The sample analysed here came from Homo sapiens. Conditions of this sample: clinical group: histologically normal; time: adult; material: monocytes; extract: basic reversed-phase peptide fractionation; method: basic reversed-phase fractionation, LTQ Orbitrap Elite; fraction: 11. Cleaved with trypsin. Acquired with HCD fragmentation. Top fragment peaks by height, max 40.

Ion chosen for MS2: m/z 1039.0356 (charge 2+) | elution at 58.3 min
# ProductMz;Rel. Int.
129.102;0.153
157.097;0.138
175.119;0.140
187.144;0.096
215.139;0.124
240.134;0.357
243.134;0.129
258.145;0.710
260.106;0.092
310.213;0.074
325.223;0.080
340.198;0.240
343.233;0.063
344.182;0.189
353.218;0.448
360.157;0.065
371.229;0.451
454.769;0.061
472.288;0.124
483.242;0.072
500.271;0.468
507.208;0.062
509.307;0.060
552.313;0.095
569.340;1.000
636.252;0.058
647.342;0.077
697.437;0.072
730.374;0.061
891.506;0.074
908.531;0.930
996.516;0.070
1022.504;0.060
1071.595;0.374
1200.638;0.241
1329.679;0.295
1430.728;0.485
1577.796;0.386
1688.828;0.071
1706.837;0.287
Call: [Carbamyl]-LTIEFTEEYPNKPPTVR (99%)
Modified residues: carbamylation on the N-terminus
Calculated monoisotopic mass: 2076.0528 Da
Error: +1.9 ppm
Protein match: Ubiquitin-conjugating enzyme E2 A (UBE2A, P49459)
Position in protein: 55-71
Taxon: Homo sapiens
Assigned peaks:
| m/z | ion |
|---|---|
| 175.119 | y1 |
| 472.288 | y4 |
| 569.340 | y5 |
| 697.437 | y6 |
| 908.531 | y8 |
| 454.769 | y8^2 |
| 1071.595 | y9 |
| 1200.638 | y10 |
| 1329.679 | y11 |
| 1430.728 | y12 |
| 1577.796 | y13 |
| 1706.837 | y14 |
| 157.097 | b1 |
| 258.145 | b2 |
| 371.229 | b3 |
| 500.271 | b4 |
| 647.342 | b5 |
| 552.313 | y5-NH3 |
| 891.506 | y8-NH3 |
| 1688.828 | y14-H2O |
| 240.134 | b2-H2O |
| 353.218 | b3-H2O |
| 730.374 | b6-H2O |
| 129.102 | a1 |
| 343.233 | a3 |
| 187.144 | int TI-CO |
| 215.139 | int TI |
| 243.134 | int IE |
| 340.198 | int PNK |
| 344.182 | int TIE |
| 507.208 | int EFTE |